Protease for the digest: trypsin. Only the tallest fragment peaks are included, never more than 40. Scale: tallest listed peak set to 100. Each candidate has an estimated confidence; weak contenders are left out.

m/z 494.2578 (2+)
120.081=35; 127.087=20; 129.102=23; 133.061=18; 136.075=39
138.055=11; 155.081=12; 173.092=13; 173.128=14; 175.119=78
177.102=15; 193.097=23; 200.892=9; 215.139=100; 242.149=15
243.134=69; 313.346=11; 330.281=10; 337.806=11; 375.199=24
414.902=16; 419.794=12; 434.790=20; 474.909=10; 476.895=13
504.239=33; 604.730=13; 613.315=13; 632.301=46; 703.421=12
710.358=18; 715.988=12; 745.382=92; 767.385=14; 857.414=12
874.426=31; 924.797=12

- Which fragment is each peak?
  175.119 → y1 +R
375.199 → y3 +AE
504.239 → y4 +E
632.301 → y5 +Q
745.382 → y6 +L
874.426 → y7 +E
243.134 → b2 +LE
613.315 → b5 +LQE
215.139 → a2
242.149 → internal LQ

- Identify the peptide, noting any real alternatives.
  1. LELQEAER, probability 99%

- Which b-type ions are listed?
  b2 and b5.

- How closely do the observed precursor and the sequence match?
  Using the theoretical m/z of 494.2589, one obtains an error of -2.3 ppm.